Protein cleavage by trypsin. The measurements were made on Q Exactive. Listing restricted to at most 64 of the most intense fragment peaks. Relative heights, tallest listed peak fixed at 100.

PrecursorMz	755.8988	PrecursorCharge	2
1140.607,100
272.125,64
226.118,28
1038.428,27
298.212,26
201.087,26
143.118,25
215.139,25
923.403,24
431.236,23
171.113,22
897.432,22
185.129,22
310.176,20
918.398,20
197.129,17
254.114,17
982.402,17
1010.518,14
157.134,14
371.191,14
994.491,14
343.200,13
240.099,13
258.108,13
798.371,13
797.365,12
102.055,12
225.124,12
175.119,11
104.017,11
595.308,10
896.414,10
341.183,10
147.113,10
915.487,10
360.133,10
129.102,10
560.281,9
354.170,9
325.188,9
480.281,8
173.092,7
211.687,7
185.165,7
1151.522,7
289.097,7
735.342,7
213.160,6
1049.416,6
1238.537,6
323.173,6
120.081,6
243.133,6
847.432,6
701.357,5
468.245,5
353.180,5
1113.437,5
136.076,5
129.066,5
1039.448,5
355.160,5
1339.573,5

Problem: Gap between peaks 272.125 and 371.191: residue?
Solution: The spacing of 99.066 matches valine (V), whose residue mass is 99.068.

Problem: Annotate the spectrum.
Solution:
  147.113 y1
  431.236 y3
  560.281 y4
  915.487 y7
  1140.607 y9
  201.087 b2
  272.125 b3
  371.191 b4
  468.245 b5
  129.102 y1-H2O
  254.114 b3-H2O
  353.180 b4-H2O
  102.055 a1
  173.092 a2
  343.200 a4
  325.188 int. VPQ
  355.160 int. PQE
  120.081 Imm-F

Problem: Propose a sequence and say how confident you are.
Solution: {"EAAVPQEIIEHFK": "very strong, 99%"}

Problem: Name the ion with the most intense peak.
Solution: The ion y9 accounts for m/z 1140.607: the last 9 residues (PQEIIEHFK), charge 1+.

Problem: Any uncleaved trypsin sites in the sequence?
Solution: None.